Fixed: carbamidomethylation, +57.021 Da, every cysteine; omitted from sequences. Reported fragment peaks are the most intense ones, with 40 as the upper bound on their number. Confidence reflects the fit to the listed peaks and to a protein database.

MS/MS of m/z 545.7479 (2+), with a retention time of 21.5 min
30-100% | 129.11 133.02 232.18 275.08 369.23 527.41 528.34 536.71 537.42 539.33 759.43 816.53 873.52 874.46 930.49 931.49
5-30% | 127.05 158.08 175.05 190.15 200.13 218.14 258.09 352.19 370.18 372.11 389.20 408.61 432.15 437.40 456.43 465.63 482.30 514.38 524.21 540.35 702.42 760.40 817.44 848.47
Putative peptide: CGGGGYGIHGR [firm]
PTMs: only the fixed ones
Formula: C44H67N17O14S
Bonds covered: 10 of 10
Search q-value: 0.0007
Order not shown by the fragments: none
Matched peaks: a1 = 133.02; y1 = 175.05; a2 = 190.15; b2-18 = 200.13; b2 = 218.14; y2 = 232.18; b3-17 = 258.09; b3 = 275.08; y3 = 369.23; y3 13C = 370.18; b5 = 389.20; y9^2 = 437.40; y4 = 482.30; a6 = 524.21; p-18^2 = 536.71; y5 = 539.33; y5 13C = 540.35; y6 = 702.42; y7 = 759.43; y7 13C = 760.40; y8 = 816.53; y8 13C = 817.44; y9 = 873.52; y9 13C = 874.46; y10 = 930.49; y10 13C = 931.49

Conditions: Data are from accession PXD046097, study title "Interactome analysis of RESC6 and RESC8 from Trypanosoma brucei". Species: Trypanosoma brucei. Conditions of this sample: strain: procyclic form 29-13; material: mitochondrial extract; extract: streptavidin pulldown of biotinylated proteins; genotype: parental (no TurboID). Protease: trypsin. MS instrument: Orbitrap Fusion Lumos | fragmentation: HCD. Fragment m/z values are accurate only to about 0.5.